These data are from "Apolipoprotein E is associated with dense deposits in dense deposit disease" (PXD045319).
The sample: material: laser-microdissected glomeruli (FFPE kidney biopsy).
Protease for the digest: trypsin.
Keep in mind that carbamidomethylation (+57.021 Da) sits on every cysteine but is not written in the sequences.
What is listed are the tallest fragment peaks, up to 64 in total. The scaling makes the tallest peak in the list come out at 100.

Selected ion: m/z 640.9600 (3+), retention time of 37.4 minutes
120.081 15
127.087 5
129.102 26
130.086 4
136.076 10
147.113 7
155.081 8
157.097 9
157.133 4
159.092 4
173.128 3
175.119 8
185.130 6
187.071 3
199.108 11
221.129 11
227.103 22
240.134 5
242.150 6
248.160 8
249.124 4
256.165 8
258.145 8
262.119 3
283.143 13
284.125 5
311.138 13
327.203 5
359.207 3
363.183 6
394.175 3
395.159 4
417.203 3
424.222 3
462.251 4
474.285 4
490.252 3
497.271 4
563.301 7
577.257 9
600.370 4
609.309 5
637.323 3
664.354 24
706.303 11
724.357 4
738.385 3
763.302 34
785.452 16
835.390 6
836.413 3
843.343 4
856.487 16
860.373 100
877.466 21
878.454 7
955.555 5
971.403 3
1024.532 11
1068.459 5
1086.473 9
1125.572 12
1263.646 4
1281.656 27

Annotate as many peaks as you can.
175.12	y1 +R
577.26	y5
706.30	y6 +Q[+0.9840]
860.37	y8 +PG
1086.47	y10 +PE
311.14	b2 +FY
424.22	b3 +L
835.39	b7
843.34	y8-NH3
971.40	y9-H2O
1068.46	y10-H2O
283.14	a2
284.13	internal GPE
120.08	imm. F
136.08	imm. Y

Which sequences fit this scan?
FYLQGPEPEPGQ[+0.9840]GTEDR - near certain

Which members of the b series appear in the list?
b2, b3 and b7.

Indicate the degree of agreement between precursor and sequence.
That is an error of +2.3 ppm, since the calculated m/z is 640.9585.